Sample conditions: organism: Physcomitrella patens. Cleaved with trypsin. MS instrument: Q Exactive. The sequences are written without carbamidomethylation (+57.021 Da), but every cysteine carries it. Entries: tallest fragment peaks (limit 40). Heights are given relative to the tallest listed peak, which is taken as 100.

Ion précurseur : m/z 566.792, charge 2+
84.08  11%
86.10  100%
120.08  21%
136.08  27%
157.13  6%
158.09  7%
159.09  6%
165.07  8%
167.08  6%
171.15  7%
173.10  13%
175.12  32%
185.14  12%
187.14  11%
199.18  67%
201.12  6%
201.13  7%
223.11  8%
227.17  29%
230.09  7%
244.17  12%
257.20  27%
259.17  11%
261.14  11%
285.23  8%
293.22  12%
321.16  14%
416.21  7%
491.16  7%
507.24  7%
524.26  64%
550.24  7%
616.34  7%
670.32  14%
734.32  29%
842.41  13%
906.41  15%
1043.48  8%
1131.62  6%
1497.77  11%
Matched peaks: 244.17 y2+; 734.32 y6+; 906.41 y8+; 227.17 b2+; 670.32 y6-CH4SO+; 842.41 y8-CH4SO+; 199.18 a2+; 491.16 internal PDMM[+15.9949]; 84.08 Imm-K-NH3; 86.10 Imm-L/I
Match: LIATPDMM[+15.9949]PK (confidence 55%) / LIATPDM[+15.9949]MPK (confidence 35%)
The site of the modification is ambiguous.